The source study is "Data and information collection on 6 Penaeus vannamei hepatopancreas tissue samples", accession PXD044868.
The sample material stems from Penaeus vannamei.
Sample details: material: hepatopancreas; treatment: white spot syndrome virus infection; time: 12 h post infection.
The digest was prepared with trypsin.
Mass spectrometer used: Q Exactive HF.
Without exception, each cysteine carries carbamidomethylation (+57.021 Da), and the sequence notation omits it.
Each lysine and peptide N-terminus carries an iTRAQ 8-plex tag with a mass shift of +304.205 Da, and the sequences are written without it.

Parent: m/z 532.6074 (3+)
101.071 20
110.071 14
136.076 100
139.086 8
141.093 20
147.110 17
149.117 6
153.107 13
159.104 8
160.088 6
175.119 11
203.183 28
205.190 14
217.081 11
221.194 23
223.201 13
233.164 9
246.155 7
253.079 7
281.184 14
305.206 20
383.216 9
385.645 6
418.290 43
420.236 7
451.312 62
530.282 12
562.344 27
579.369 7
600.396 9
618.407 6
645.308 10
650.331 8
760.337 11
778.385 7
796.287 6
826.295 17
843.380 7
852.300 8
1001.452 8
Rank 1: IISAM[+15.9949]DDFHAR (prob. 99%)
Modified residues: oxidation on M5 | Chemical formula: C62[13C]7H110N19[15N]O21S | Calculated mass: 1594.8080 Da | Error: -4.8 ppm | Cleavages seen: 8 of 10 | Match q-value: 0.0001 | Termini: one end was not made by the enzyme | Order taken from the database: I2-S3, A4-M5
Marked peaks:
418.290,b1
110.071,immonium H
530.282,y4
175.119,y1
760.337,y6
645.308,y5
383.216,y3
600.396,b3-H2O
246.155,y2
618.407,b3